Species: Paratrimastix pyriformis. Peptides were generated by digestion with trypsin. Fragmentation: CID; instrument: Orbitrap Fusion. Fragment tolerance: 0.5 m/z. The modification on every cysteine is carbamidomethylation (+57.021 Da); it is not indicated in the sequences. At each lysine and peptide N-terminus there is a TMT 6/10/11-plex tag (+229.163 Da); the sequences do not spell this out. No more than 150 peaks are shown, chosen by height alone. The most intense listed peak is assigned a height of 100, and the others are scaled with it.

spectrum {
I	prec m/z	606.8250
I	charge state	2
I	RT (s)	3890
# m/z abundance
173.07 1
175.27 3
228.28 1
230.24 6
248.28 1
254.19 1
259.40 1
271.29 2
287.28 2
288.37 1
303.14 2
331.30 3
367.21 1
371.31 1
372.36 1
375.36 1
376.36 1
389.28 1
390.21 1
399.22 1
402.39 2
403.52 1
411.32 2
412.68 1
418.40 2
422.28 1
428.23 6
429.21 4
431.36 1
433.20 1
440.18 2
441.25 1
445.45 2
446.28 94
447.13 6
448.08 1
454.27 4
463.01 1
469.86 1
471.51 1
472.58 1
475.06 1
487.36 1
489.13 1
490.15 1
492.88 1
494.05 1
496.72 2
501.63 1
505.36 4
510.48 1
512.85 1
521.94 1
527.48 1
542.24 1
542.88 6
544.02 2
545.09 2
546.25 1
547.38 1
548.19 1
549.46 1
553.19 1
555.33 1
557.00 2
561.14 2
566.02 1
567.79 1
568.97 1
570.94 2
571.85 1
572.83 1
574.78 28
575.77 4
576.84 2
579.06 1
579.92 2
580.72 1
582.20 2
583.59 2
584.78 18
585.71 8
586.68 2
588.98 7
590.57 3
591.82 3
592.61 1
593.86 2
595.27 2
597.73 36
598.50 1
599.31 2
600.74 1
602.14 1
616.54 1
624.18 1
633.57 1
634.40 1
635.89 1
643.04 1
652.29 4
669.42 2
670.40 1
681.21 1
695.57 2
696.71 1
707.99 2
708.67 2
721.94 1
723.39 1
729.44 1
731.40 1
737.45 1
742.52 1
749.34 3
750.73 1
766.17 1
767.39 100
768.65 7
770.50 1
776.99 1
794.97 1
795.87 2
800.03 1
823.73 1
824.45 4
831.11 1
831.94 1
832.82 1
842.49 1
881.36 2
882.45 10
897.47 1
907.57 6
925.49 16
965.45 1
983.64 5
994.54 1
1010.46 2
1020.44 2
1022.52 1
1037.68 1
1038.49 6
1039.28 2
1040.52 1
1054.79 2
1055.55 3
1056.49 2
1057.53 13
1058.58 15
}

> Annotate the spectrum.
y1: 175.27
y4: 446.28
y8: 882.45
b1: 331.30
b2: 418.40
b3: 505.36
b4: 652.29
b5: 767.39
b6: 824.45
b7: 925.49
b8: 1038.49
y4-H2O: 428.23
b5-H2O: 749.34
b8-H2O: 1020.44
prec-H2O²⁺: 597.73
y4 iso1: 447.13

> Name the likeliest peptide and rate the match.
TSSFDGTIR
Chance of being right: 0.99

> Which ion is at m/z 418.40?
The peak at m/z 418.40 is assigned to b2, which represents the first 2 residues (TS), charge 1+.

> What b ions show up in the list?
b1, b2, b3, b4, b5, b6, b7 and b8.

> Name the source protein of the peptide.
Vegetative incompatibility protein HET-E-1 (PAPYR_5770, A0ABQ8UKT9), residues 396 to 404 (shared; other genes: 1).

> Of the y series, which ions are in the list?
y1, y4 and y8.